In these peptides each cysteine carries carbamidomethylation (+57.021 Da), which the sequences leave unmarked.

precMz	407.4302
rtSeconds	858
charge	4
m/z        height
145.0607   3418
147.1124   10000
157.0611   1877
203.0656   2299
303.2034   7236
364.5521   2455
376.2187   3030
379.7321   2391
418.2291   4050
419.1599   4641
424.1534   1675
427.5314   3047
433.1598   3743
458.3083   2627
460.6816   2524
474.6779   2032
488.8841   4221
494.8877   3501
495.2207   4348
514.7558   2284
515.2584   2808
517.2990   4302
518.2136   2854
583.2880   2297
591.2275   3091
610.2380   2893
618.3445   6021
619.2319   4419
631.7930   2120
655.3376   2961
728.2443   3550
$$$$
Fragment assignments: {"147.1124": "y1 +K", "303.2034": "y3 +GV", "418.2291": "y4 +D", "517.2990": "y5 +V", "618.3445": "y6 +T", "514.7558": "y10 2+", "583.2880": "y11 2+ +H", "427.5314": "y12 3+ +D", "494.8877": "y14 3+ +SD", "145.0607": "b2 +GS", "631.7930": "y12-H2O 2+", "203.0656": "SD internal", "495.2207": "y14 3+ iso1", "515.2584": "y10 2+ iso1"}
Peptide: GSSDDHGSEHTVDGVK, 0.99
Chemical formula: C64H99N21O29
Mass error: -0.0 ppm
Matched intensity: 53%
From protein: Carbonic anhydrase 3 (Ca3, P16015)
Protein's organism: Mus musculus

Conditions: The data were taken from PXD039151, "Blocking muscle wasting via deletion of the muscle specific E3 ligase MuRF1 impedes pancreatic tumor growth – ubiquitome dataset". Derived from Mus musculus. The sample: material: tibialis anterior muscle (pooled); extract: diGly (K-ε-GG) ubiquitin remnant peptide enrichment. Peptides were generated by digestion with trypsin. The mass spectrometer used was Orbitrap Fusion Lumos, with HCD as the fragmentation method.